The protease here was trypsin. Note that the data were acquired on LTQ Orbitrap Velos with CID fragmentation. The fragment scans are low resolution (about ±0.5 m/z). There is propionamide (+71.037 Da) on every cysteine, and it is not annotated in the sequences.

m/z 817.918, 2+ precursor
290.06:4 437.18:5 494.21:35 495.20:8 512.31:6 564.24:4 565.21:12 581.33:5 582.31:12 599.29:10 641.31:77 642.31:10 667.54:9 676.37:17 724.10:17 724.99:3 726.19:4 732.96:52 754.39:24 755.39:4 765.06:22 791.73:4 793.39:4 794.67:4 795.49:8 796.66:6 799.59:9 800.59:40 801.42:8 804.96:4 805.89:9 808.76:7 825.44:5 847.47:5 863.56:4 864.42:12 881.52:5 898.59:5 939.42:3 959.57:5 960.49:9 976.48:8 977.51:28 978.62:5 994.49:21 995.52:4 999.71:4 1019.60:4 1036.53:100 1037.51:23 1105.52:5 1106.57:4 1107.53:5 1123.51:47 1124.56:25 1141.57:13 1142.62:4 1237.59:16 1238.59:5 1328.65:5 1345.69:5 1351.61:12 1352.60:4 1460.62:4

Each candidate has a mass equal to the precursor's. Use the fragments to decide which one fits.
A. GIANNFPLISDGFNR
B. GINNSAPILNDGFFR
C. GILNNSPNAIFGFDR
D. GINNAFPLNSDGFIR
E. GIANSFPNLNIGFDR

Selected: C, GILNNSPNAIFGFDR.

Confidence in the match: secure
Matched peaks: y2 290.06 | y3 437.18 | y4 494.21 | b5 512.31 | b6-H2O 581.33 | b6-NH3 582.31 | b6 599.29 | y5 641.31 | y5 M+1 642.31 | y12-H2O^2+ 667.54 | y12^2+ 676.37 | y13^2+ 732.96 | y6 754.39 | y6 M+1 755.39 | b8-NH3 793.39 | y7 825.44 | b9-H2O 863.56 | b9-NH3 864.42 | b9 881.52 | y8 939.42 | b10-H2O 976.48 | b10-NH3 977.51 | b10-NH3 M+1 978.62 | b10 994.49 | b10 M+1 995.52 | y9 1036.53 | y9 M+1 1037.51 | y10-H2O 1105.52 | y10 1123.51 | b11 1141.57 | b11 M+1 1142.62 | y11 1237.59 | y11 M+1 1238.59 | b13-NH3 1328.65 | b13 1345.69 | y12 1351.61 | y12 M+1 1352.60 | b14 1460.62